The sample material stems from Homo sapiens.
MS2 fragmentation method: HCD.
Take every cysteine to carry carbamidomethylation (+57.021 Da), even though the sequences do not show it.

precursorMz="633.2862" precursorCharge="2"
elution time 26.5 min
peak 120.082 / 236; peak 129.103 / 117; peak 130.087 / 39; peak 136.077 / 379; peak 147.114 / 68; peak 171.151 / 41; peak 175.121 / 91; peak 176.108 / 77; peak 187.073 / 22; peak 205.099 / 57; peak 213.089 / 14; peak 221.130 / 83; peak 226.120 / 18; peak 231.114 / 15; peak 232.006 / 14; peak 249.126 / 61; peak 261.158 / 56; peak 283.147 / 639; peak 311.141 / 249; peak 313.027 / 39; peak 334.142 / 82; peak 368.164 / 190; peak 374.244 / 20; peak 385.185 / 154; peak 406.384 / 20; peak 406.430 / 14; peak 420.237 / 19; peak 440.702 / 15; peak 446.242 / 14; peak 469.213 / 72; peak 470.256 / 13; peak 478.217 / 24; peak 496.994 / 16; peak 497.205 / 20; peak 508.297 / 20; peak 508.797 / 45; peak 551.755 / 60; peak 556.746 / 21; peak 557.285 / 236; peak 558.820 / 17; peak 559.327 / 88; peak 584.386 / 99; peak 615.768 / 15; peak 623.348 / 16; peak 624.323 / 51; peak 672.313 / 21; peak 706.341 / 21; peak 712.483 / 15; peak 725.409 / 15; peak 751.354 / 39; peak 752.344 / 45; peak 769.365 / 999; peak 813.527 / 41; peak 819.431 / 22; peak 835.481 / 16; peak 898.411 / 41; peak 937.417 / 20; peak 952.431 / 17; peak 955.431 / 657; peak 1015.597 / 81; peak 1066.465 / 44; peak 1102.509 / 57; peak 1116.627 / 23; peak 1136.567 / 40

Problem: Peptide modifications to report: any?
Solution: No.

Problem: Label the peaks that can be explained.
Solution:
| m/z | ion |
|---|---|
| 175.12 | y1+ +R |
| 470.26 | y4+ +TGH |
| 557.29 | y5+ +S |
| 672.31 | y6+ +D |
| 769.37 | y7+ +P |
| 385.19 | y7++ |
| 898.41 | y8+ +E |
| 955.43 | y9+ +G |
| 478.22 | y9++ |
| 1102.51 | y10+ +F |
| 551.76 | y10++ |
| 311.14 | b2+ +YF |
| 368.16 | b3+ +G |
| 497.21 | b4+ +E |
| 751.35 | y7-H2O+ |
| 752.34 | y7-NH3+ |
| 440.70 | y8-H2O++ |
| 937.42 | y9-H2O+ |
| 469.21 | y9-H2O++ |
| 283.15 | a2+ |
| 187.07 | internal GE |
| 205.10 | internal FG |
| 213.09 | internal PD |
| 334.14 | internal FGE |
| 120.08 | F immonium |
| 136.08 | Y immonium |

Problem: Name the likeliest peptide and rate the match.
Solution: YFGEPDSTGHR (99%)